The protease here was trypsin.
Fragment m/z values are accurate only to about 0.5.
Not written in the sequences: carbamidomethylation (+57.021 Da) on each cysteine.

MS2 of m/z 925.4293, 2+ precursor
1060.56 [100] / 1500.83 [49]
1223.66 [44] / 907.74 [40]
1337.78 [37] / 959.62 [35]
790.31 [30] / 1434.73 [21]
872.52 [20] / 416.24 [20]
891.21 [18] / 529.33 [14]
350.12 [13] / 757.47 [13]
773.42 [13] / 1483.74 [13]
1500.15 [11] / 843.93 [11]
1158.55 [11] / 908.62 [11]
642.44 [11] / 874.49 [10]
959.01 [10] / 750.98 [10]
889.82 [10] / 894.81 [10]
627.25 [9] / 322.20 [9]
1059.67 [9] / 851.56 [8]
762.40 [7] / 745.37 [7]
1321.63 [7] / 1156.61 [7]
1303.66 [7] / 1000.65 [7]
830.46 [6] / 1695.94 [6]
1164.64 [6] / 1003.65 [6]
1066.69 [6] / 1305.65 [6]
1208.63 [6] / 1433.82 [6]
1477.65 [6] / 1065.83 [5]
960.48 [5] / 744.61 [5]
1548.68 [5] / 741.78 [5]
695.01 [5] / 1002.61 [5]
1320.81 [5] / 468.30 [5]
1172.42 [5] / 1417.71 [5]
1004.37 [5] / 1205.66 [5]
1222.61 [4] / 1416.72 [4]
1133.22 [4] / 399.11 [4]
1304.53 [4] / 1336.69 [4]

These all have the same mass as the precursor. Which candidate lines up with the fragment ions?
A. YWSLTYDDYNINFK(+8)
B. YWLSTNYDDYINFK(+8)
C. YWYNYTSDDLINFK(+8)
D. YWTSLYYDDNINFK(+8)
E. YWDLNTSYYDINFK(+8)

C fits best. Count the b and y ions that match: 10 for A, 11 for B, 21 for C, 10 for D and 11 for E.

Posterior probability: 0.99
Fragment annotation: y3 (416.24); y4 (529.33); y5 (642.44); y6 (757.47); y7 (872.52); y8 (959.62); y9 (1060.56); y10 (1223.66); y11 (1337.78); y12 (1500.83); y12^2+ (750.98); y13^2+ (843.93); b2 (350.12); b4 (627.25); b5 (790.31); b6 (891.21); b9 (1208.63); b10 (1321.63); b11 (1434.73); b12 (1548.68); b13 (1695.94); y10-18 (1205.66); y12-17 (1483.74); b5-17 (773.42); b6-17 (874.49); b10-18 (1303.66); b11-18 (1416.72); b11-17 (1417.71); a2 (322.20); a5 (762.40)